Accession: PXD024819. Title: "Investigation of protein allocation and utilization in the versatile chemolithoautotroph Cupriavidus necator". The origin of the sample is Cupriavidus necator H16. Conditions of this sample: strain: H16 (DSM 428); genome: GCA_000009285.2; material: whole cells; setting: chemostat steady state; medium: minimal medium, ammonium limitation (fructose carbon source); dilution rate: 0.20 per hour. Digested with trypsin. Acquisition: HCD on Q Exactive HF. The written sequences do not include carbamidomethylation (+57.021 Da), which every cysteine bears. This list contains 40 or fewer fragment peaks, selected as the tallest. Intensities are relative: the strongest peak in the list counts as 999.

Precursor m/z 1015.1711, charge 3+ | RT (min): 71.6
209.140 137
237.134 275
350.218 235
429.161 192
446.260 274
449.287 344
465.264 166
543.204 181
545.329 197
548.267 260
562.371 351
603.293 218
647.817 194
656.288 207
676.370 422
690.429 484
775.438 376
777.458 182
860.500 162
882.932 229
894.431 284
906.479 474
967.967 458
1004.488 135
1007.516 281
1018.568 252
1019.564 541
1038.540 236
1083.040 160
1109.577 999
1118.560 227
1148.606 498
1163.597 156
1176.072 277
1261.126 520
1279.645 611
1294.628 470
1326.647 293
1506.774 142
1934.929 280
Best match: HVIVLQSTCAPTN(deam)DNLMELMVMVDALK
Estimated confidence: 0.80
Next best: HVIVLQSTCAPTNDN(deam)LMELMVMVDALK, probability 0.10
Species: Cupriavidus necator
Fragment assignments (first sequence): b10 1109.577, y11 1279.645, y9 1019.564, y10 1148.606, b6 690.429, y8 906.479, y17²⁺ 967.967, y6 676.370, y7 775.438, b5 562.371, b4 449.287, y17 1934.929, b2 237.134, y4 446.260, b9 1038.540, b3 350.218, b16²⁺ 882.932, internal PTN(deam)DNL 656.288, y5 545.329, internal PTN(deam)D 429.161, b7 777.458, internal PTN(deam)DN 543.204, b8-H2O 860.500, y13 1506.774, a2 209.140